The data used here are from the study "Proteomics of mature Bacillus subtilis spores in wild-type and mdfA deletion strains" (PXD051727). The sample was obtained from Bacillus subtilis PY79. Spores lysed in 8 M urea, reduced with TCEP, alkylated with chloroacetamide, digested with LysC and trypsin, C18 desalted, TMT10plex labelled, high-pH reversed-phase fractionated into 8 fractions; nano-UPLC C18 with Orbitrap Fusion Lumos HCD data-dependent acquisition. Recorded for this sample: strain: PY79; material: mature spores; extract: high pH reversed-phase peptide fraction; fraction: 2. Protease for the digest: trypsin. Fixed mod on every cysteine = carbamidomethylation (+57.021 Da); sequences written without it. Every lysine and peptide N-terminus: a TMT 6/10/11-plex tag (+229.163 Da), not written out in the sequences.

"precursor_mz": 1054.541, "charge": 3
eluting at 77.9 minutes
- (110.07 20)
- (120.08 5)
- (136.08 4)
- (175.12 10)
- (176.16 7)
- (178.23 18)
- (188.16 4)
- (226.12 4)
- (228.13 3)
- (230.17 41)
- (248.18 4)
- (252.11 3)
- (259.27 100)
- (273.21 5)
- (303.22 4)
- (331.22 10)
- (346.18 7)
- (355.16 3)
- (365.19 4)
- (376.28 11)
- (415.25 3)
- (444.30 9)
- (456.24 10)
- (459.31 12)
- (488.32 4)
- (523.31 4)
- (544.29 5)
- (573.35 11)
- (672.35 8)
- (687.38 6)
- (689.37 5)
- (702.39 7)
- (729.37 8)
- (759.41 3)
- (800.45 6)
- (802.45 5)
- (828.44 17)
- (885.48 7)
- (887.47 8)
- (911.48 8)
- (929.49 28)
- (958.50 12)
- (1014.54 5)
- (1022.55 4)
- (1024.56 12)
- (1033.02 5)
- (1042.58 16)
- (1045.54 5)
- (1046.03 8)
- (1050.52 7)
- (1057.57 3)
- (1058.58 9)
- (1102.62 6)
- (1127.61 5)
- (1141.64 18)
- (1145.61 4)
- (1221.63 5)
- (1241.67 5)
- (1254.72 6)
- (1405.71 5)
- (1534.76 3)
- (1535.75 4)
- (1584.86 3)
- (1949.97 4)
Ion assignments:
y1+ +K	376.28
y2+ +M[Oxidation]	523.31
b2+ +AN	415.25
b3+ +E	544.29
b4+ +Q	672.35
b5+ +G	729.37
b6+ +V	828.44
b7+ +T	929.49
b8+ +L	1042.58
b9+ +V	1141.64
b10+ +I	1254.72
y2-CH4SO+	459.31
y4-CH4SO+	689.37
y5-CH4SO+	802.45
b7-H2O+	911.48
b8-H2O+	1024.56
a1+	273.21
a6+	800.45
internal HNI	365.19
imm. H	110.07
whole tag	230.17
Peptide call: ANEQGVTLVINTDAHNIEM[Oxidation]LDDM[Oxidation]K
Assignment confidence: probable, 90%
Could also be: nothing close
Chemical formula: C127[13C]8H223N33[15N]2O47S2
Calculated mass: 3160.5786 Da
Protein's organism: Bacillus subtilis
Order taken from the database: A1-N2, N11-D22